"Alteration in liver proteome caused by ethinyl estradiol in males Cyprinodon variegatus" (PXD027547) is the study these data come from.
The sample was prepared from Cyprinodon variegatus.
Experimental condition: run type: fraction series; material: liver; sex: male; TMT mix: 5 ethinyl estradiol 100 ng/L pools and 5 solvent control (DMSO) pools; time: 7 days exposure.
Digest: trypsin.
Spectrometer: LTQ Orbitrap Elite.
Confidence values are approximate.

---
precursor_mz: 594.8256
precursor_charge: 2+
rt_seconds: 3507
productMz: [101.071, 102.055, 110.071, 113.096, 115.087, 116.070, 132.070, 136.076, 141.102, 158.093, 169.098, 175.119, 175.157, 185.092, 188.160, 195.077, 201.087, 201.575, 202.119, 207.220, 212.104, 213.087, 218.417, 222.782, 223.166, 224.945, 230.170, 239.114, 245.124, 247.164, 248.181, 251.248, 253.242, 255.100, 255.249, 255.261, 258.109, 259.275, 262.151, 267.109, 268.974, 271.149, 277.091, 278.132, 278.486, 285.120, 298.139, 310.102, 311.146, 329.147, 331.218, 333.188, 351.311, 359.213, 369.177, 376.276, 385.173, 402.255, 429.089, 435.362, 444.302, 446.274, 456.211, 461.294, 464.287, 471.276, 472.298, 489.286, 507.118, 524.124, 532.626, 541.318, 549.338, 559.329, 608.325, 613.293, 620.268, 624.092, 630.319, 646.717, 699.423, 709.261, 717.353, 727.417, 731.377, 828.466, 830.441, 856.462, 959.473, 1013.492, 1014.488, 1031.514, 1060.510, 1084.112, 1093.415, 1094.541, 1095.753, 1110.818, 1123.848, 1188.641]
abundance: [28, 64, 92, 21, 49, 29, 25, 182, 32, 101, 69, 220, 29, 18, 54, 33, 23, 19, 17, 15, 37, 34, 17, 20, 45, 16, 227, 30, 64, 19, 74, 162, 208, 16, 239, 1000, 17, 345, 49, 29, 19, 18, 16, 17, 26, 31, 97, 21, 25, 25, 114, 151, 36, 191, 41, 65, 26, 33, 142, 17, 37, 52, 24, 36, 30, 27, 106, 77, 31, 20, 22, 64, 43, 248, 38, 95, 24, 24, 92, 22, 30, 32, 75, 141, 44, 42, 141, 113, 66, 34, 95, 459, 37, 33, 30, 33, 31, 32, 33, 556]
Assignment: [TMT6plex]-ELSPAEASR
Certainty: very high, 99%
Runners-up: -
Monoisotopic mass: 1187.6349 Da | Error: +1.5 ppm | Share of listed intensity explained: 39% | Bonds covered: 7 of 8 | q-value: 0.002 | Species: Cyprinodon variegatus | Specificity: one end was not made by the enzyme
Ions assigned: 102.06 = immonium E, 158.09 = y1-NH3, 175.12 = y1, 230.17 = cleaved tag, 245.12 = y2-NH3, 262.15 = y2, 298.14 = internal PAE, 331.22 = a1, 333.19 = y3, 359.21 = b1, 369.18 = internal PAEA, 385.17 = internal SPAE, 444.30 = a2, 456.21 = internal PAEAS, 472.30 = b2, 541.32 = b3-H2O, 559.33 = b3, 613.29 = y6-NH3, 630.32 = y6, 699.42 = a5, 717.35 = y7, 727.42 = b5, 828.47 = a6, 830.44 = y8, 856.46 = b6, 1188.64 = prec